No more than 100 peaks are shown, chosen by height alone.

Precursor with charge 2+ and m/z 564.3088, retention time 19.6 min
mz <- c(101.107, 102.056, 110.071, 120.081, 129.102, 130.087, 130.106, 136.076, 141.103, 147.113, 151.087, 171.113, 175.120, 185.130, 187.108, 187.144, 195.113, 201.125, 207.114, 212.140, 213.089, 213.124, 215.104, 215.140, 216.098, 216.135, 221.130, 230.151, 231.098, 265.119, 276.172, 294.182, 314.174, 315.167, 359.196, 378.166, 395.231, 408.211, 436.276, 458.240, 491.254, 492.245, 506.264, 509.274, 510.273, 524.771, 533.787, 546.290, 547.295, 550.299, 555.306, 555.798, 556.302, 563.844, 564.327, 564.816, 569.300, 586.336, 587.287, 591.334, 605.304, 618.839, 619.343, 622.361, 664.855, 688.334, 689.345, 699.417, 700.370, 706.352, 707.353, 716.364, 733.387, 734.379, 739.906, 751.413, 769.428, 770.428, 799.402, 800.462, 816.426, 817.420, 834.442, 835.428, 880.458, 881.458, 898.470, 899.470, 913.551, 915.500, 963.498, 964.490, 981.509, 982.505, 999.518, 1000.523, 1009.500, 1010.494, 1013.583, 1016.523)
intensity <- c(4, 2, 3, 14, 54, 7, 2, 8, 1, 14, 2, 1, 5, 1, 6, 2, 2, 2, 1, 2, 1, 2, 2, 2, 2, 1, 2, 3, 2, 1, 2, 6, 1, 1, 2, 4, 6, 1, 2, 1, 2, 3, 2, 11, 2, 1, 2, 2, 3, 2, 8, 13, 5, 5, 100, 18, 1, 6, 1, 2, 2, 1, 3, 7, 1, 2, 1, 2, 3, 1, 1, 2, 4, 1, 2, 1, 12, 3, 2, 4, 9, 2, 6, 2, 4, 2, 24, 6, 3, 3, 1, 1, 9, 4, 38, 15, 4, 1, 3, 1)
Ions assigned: 147.11 = y1 +K, 294.18 = y2 +F, 395.23 = y3 +T, 509.27 = y4 +N, 622.36 = y5 +I, 769.43 = y6 +F, 898.47 = y7 +E, 999.52 = y8 +T, 230.15 = b2 +KT, 359.20 = b3 +E, 506.26 = b4 +F, 619.34 = b5 +I, 733.39 = b6 +N, 834.44 = b7 +T, 981.51 = b8 +F, 491.25 = b8++, 129.10 = y1-H2O, 130.09 = y1-NH3, 276.17 = y2-H2O, 492.25 = y4-NH3, 751.41 = y6-H2O, 880.46 = y7-H2O, 212.14 = b2-H2O, 213.12 = b2-NH3, 716.36 = b6-NH3, 816.43 = b7-H2O, 963.50 = b8-H2O, 964.49 = b8-NH3, 101.11 = a1, 555.31 = precursor-H2O++, 555.80 = precursor-NH3++, 213.09 = internal TE-H2O, 216.10 = internal NT, 231.10 = internal TE, 378.17 = internal TEF, 102.06 = imm(E), 120.08 = imm(F), 130.11 = y1-H2O 13C, 510.27 = y4 13C, 556.30 = precursor-NH3++ 13C, 770.43 = y6 13C, 881.46 = y7-H2O 13C, 899.47 = y7 13C, 982.51 = b8 13C, 1000.52 = y8 13C
Putative peptide: KTEFINTFK (prob. 99%)
Mods: none; Formula: C53H82N12O15; Calculated monoisotopic mass: 1126.6023 Da; Precursor mass error: +0.7 ppm; Bonds covered: 8 of 8; From protein: Conserved archaeal protein (MMP0141, Q6M0X7); Species: Methanococcus maripaludis; Observed mass: 1126.603 Da; Termini: one end was not made by the enzyme; Order not shown by the fragments: none

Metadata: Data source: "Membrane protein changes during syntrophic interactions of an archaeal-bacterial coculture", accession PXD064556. Species in the dataset: Nitratidesulfovibrio vulgaris str. Hildenborough and Methanococcus maripaludis S2. Experimental condition: treatment: monoculture; material: whole cells; medium: CCMA medium, anaerobic, 37 °C; time: stationary phase. The protease here was trypsin. Acquired on Orbitrap Exploris 480 with HCD.